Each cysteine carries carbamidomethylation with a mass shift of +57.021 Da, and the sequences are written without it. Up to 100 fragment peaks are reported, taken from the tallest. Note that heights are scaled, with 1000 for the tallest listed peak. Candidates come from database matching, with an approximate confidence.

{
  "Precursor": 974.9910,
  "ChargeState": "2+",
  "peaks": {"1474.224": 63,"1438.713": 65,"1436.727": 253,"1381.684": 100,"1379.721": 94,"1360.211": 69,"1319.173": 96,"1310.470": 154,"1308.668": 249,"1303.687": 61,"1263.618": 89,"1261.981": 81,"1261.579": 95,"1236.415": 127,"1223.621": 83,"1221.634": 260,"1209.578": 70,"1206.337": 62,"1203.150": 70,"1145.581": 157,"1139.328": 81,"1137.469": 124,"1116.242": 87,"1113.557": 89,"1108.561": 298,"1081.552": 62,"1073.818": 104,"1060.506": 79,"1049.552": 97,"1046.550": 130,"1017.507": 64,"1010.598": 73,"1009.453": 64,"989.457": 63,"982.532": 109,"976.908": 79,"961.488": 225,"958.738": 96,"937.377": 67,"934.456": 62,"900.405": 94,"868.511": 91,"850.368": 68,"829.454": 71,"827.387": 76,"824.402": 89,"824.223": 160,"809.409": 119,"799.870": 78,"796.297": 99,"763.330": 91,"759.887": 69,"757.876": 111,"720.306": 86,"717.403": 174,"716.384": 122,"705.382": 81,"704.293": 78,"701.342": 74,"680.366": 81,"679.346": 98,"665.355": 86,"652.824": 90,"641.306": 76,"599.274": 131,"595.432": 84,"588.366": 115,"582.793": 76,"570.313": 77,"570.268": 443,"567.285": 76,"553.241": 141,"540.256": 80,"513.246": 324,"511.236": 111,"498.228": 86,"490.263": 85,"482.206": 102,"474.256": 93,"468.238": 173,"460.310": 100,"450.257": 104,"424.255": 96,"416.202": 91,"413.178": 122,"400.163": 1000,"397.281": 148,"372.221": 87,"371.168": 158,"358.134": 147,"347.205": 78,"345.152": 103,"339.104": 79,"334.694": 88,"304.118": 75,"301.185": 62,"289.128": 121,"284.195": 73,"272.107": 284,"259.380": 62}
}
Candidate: (+26)-NMQIGASLFDEEGATIVK
Confidence: 0.90
Mods: an acetaldehyde adduct on the N-terminus
Error: +3.2 ppm
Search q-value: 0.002
Protein: Phosphoglycerate kinase 2 (Pgk2, P09041)
Protein positions: 250-267
Neutral mass: 1947.967 Da
Order not shown by the fragments: N1-M2, D10-E11, G13-A14, T15-K18
Interpreted peaks:
  460.310 y4
  588.366 y6 +GA
  717.403 y7 +E
  961.488 y9 +DE
  1108.561 y10 +F
  1221.634 y11 +L
  1308.668 y12 +S
  1379.721 y13 +A
  1436.727 y14 +G
  272.107 b2 +(+26)-NM
  400.163 b3 +Q
  513.246 b4 +I
  570.268 b5 +G
  641.306 b6 +A
  553.241 b5-17
  824.402 b8-17

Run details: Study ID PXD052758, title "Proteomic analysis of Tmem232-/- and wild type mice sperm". Derived from Mus musculus. Sample details: material: sperm from caudal epididymis; time: 8 weeks old; multiplexed genotypes: Tmem232 knockout and wild type. Protease used: trypsin. Recorded on timsTOF Pro. These are deconvoluted peaks, so an ion of higher charge, the precursor included, can appear at its 1+ m/z.